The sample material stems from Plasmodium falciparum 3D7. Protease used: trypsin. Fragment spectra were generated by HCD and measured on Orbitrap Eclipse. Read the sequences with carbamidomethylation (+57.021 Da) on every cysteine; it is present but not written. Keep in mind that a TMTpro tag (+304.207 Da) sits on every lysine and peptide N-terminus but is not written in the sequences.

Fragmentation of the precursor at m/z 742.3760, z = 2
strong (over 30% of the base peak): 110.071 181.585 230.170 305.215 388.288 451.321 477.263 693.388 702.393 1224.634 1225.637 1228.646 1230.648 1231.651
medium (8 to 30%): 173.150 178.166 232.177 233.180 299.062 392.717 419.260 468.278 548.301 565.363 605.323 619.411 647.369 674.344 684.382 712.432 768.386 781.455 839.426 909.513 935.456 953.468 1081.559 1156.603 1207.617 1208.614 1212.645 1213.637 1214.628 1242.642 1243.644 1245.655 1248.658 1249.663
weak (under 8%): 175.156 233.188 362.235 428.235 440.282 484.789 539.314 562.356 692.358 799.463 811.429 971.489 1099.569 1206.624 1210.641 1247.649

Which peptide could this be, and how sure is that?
{"GDQS[+79.9663]FNK": 0.99}

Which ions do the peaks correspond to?
305.215 tag ion; 362.235 b1; 451.321 y1; 477.263 b2; 565.363 y2; 605.323 b3; 674.344 b4-H3PO4; 693.388 parent-H3PO4^2+; 712.432 y3; 781.455 y4-H3PO4; 909.513 y5-H3PO4; 935.456 b6-H3PO4

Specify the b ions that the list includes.
b1, b2 and b3.

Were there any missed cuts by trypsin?
Missed cleavages: none.